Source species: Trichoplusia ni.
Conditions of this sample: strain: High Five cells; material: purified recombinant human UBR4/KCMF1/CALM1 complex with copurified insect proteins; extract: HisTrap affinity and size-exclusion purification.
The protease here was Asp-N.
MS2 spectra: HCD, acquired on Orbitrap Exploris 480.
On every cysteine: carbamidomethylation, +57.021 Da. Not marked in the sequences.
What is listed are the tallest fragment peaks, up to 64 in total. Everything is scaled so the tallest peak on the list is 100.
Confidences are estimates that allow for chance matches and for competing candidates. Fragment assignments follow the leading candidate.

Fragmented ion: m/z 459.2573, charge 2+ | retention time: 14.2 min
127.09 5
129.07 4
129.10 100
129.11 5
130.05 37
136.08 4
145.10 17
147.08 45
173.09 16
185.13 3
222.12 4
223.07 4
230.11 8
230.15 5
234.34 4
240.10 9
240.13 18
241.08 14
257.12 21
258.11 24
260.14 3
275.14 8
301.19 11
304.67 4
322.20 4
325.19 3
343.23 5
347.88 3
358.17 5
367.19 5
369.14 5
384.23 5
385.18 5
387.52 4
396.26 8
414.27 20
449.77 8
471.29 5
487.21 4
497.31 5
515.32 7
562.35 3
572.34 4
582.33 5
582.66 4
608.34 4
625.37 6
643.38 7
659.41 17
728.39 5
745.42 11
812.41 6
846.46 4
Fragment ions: 147.08 -> y1, 275.14 -> y2, 745.42 -> y6, 846.46 -> y7, 173.09 -> b2, 301.19 -> b3, 414.27 -> b4, 515.32 -> b5, 643.38 -> b6, 322.20 -> b6^2, 129.07 -> y1-H2O, 130.05 -> y1-NH3, 257.12 -> y2-H2O, 258.11 -> y2-NH3, 385.18 -> y3-H2O, 487.21 -> y4-NH3, 728.39 -> y6-NH3, 396.26 -> b4-H2O, 497.31 -> b5-H2O, 625.37 -> b6-H2O, 145.10 -> a2, 230.11 -> int. TQ, 230.15 -> int. TK, 343.23 -> int. TKI, 358.17 -> int. TQQ, 471.29 -> int. KITQ
Proposed peptide: ATKITQQQ (prob. 99%)
Precursor error: +2.5 ppm
Share of listed intensity explained: 54%
Protein match: Titin isoform X1 (LOC113495447, A0A7E5VNR1)
Location: 4411-4418
Organism: Trichoplusia ni
Neutral mass: 916.500 Da
Residues whose order the peaks leave open: none